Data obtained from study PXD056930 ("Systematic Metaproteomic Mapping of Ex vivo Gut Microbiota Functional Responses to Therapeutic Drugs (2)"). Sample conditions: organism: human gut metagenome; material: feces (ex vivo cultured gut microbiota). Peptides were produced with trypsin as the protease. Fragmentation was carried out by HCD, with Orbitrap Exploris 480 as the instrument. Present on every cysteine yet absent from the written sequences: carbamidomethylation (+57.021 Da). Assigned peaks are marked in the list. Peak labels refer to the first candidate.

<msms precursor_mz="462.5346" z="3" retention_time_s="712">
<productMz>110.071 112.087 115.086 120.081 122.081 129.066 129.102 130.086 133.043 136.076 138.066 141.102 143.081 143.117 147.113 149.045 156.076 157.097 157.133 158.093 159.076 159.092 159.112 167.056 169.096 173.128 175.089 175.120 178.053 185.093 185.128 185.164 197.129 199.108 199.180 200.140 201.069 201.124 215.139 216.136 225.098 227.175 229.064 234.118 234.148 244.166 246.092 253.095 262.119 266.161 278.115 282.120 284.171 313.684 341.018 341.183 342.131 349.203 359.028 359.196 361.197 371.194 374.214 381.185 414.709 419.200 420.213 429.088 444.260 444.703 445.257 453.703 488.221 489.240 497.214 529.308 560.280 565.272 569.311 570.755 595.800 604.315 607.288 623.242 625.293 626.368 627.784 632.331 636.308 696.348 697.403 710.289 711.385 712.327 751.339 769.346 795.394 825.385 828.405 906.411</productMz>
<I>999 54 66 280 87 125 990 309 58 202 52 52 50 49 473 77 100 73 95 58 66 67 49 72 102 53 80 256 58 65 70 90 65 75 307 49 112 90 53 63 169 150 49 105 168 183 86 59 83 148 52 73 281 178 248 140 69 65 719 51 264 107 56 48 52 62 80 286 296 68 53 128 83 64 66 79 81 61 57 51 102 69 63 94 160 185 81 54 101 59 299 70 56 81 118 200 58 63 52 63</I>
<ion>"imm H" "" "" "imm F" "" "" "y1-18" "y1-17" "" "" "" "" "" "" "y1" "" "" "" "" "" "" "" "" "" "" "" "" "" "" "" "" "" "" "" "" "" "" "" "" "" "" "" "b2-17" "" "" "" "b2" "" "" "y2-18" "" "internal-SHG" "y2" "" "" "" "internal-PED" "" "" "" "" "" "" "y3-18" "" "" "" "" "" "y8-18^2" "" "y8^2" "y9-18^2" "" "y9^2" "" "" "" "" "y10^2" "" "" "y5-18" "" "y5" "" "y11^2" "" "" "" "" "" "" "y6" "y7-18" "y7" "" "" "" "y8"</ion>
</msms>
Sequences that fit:
1. MNFSHGSPEDHK: high
Modifications: none
Theoretical neutral mass: 1384.5830 Da
Precursor error: -0.7 ppm
Matched intensity: 38%
Bond coverage: 9 of 11
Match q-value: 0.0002